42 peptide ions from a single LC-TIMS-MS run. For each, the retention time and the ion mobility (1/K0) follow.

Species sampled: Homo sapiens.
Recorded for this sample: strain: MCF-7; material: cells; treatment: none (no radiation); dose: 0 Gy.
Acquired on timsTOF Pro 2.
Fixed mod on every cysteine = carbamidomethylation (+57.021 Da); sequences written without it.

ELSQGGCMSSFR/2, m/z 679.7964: 18.0 min, 1/K0 0.970
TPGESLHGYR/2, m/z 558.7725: 6.3 min, 1/K0 0.895
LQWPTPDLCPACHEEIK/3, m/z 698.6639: 47.5 min, 1/K0 0.884
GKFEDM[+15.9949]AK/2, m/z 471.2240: 5.2 min, 1/K0 0.814
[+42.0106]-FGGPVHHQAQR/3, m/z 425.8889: 6.4 min, 1/K0 0.802
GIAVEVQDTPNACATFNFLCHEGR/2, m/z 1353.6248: 60.3 min, 1/K0 1.348
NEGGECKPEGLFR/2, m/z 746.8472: 13.3 min, 1/K0 1.010
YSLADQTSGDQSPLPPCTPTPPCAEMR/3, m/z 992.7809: 49.1 min, 1/K0 1.037
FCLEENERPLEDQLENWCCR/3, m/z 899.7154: 57.1 min, 1/K0 0.987
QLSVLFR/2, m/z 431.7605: 35.4 min, 1/K0 0.788
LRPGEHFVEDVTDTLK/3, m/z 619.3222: 38.7 min, 1/K0 0.829
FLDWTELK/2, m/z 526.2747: 55.0 min, 1/K0 0.863
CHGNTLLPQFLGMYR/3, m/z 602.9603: 57.8 min, 1/K0 0.837
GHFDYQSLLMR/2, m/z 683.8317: 42.7 min, 1/K0 1.002
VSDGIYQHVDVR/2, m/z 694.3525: 16.7 min, 1/K0 1.016
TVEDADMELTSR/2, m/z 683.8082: 21.6 min, 1/K0 0.971
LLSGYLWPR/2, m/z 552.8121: 52.1 min, 1/K0 0.895
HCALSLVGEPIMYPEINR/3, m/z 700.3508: 57.9 min, 1/K0 0.886
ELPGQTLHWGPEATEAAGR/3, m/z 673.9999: 37.3 min, 1/K0 0.866
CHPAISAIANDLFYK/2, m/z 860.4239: 9.0 min, 1/K0 1.089
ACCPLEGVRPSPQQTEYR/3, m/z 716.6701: 21.7 min, 1/K0 0.893
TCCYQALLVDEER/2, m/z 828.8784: 37.4 min, 1/K0 1.072
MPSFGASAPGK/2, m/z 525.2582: 18.4 min, 1/K0 0.853
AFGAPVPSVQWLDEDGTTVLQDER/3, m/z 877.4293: 77.0 min, 1/K0 1.050
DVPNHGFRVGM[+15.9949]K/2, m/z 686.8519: 26.0 min, 1/K0 0.996
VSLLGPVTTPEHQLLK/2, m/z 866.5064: 48.1 min, 1/K0 1.176
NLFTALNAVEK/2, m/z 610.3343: 53.0 min, 1/K0 0.904
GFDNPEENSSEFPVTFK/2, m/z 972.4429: 51.7 min, 1/K0 1.143
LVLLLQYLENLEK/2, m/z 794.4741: 86.8 min, 1/K0 1.128
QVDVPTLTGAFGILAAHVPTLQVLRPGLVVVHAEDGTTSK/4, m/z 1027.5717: 84.4 min, 1/K0 1.182
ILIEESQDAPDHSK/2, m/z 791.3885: 13.1 min, 1/K0 1.082
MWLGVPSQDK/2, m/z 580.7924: 35.1 min, 1/K0 0.907
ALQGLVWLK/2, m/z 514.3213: 54.3 min, 1/K0 0.880
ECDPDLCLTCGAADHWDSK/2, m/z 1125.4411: 37.2 min, 1/K0 1.203
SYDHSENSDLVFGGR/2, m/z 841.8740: 20.9 min, 1/K0 1.070
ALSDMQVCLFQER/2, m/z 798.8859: 53.6 min, 1/K0 1.059
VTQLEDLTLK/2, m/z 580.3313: 36.3 min, 1/K0 0.916
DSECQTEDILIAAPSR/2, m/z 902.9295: 41.8 min, 1/K0 1.128
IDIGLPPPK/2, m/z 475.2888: 34.1 min, 1/K0 0.802
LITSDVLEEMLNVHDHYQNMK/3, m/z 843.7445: 67.6 min, 1/K0 1.072
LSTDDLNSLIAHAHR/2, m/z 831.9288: 40.1 min, 1/K0 1.117
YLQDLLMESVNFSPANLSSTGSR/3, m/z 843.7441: 80.4 min, 1/K0 0.988